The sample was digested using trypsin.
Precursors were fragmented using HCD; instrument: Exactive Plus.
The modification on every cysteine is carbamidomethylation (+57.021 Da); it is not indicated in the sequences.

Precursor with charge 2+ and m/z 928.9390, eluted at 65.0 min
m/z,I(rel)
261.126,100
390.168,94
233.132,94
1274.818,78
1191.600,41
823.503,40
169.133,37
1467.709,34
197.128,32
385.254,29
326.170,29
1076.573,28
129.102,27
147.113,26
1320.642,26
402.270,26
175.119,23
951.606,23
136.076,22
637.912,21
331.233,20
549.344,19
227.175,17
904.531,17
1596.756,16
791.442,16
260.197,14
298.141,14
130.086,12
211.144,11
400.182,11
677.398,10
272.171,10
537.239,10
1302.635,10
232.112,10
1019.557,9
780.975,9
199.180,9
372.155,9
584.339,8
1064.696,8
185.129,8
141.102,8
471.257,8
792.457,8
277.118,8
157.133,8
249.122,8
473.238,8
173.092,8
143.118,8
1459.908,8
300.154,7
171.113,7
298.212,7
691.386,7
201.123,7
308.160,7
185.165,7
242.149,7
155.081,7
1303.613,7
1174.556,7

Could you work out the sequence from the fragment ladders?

Precursor m/z 928.9390, charge 2+, neutral mass 1855.863 Da.

From the C-terminus, the y series, with water plus one proton (19.018) as its origin:
y1 147.113: +128.095 = K
y2 260.197: +113.084 = L/I
y3 331.233: +71.036 = A
y4 402.270: +71.037 = A
y5 549.344: +147.074 = F
y6 677.398: +128.054 = Q
y7 791.442: +114.044 = N
y8 904.531: +113.089 = L/I
y9 1019.557: +115.026 = D
y10 1076.573: +57.016 = G
y11 1191.600: +115.027 = D
y12 1320.642: +129.042 = E
y13 1467.709: +147.067 = F
y14 1596.756: +129.047 = E
What remains between the final y ion and the whole peptide (MH+)? 260.11 = a gap that fits L/I + M(+15.99), or P + Y (order open)

b series, reading in from the N-terminus, initial value a proton (1.007):
b2 261.126: +260.119 = a gap that fits L/I + M(+15.99), or P + Y (order open)
b3 390.168: +129.042 = E
b4 537.239: +147.071 = F

That gives [gap 260.119]EFEDGDLNQFAALK; these steps do not settle the rest. Read L as L or I.

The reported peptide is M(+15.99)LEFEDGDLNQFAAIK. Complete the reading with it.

M(+15.99)L weighs 260.119, for the gap of 260.119.
Peptide mass: 1855.866 Da (calculated).

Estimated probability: 99%
Annotated peaks: 129.10 (y1-H2O) | 130.09 (y1-NH3) | 147.11 (y1) | 157.13 (int(AI-CO)) | 185.13 (int(AI)) | 197.13 (b2-CH4SO) | 233.13 (a2) | 249.12 (int(EF-CO)) | 260.20 (y2) | 261.13 (b2) | 277.12 (int(EF)) | 326.17 (b3-CH4SO) | 331.23 (y3) | 372.16 (b3-H2O) | 390.17 (b3) | 400.18 (int(GDLN)) | 402.27 (y4) | 473.24 (b4-CH4SO) | 537.24 (b4) | 549.34 (y5) | 677.40 (y6) | 791.44 (y7) | 904.53 (y8) | 1019.56 (y9) | 1076.57 (y10) | 1191.60 (y11) | 1302.64 (y12-H2O) | 1303.61 (y12-NH3) | 1320.64 (y12) | 1467.71 (y13) | 1596.76 (y14)
Further peaks fit a co-eluting peptide: ILATGQPLIKPLIDIPR, 2+, precursor 929.58. Ions: 175.12 (y1) | 227.18 (b2) | 272.17 (y2) | 298.21 (b3) | 385.25 (y3) | 584.34 (b6) | 823.50 (y7) | 1274.82 (y11) | 1459.91 (y13)